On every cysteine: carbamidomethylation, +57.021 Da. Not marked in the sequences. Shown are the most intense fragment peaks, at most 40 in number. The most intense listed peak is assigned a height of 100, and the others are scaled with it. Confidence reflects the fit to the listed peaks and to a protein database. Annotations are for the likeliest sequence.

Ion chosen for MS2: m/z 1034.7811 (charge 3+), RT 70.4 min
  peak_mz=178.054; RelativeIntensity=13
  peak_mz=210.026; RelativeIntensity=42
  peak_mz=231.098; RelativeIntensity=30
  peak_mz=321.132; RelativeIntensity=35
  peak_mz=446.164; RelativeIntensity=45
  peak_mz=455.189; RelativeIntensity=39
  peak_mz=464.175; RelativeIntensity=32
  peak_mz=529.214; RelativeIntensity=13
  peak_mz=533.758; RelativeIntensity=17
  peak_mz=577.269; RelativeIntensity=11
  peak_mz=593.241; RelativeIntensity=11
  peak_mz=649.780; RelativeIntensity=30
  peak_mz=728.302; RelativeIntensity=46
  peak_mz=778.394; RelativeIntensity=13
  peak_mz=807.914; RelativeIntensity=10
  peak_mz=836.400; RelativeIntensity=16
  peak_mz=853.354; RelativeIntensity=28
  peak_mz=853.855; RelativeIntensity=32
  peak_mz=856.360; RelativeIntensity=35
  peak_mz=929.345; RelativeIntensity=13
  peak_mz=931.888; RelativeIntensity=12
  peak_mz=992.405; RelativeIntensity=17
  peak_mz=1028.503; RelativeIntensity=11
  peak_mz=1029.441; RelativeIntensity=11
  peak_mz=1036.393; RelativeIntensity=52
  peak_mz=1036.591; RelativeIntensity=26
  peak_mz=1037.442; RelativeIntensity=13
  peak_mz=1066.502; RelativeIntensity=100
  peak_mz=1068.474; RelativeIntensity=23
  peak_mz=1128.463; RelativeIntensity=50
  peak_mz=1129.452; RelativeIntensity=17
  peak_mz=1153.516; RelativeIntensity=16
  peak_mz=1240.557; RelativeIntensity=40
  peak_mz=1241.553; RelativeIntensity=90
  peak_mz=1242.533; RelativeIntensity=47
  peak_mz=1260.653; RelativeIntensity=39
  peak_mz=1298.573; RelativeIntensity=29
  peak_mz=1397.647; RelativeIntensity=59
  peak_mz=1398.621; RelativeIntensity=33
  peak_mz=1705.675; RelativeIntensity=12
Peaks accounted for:
231.098,y2
455.189,y4
728.302,y6
856.360,y7
1066.502,y9
533.758,y9^2
1153.516,y10
577.269,y10^2
1240.557,y11
1705.675,y15
853.354,y15^2
929.345,b8
529.214,b9^2
1128.463,b10
1241.553,b11
1298.573,b12
649.780,b12^2
1397.647,b13
931.888,b17^2
853.855,y15^2 isotope
Peptide call: GWDAHTTCQALGVCGTM[Oxidation]SSPLQCIHSPD
Posterior probability: 0.90
Formula: C127H196N38O45S4 | Theoretical neutral mass: 3101.3100 Da | Error: +3.7 ppm | Explained intensity: 58% | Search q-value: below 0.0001 | Protein match: Pulmonary surfactant-associated protein B (SFTPB, P07988) | Residues: 353-380 | Specificity: one end was not made by the enzyme | Residues whose order the peaks leave open: G1-C8, C14-M17, P20-L21, C23-I24, H25-S26, P27-D28

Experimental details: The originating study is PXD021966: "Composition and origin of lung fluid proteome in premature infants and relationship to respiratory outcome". This one is from Homo sapiens. Experimental condition: material: tracheal aspirate; clinical group: intubated premature infant with lung injury. The peptides result from digestion with trypsin. MS instrument: Q Exactive | fragmentation: HCD.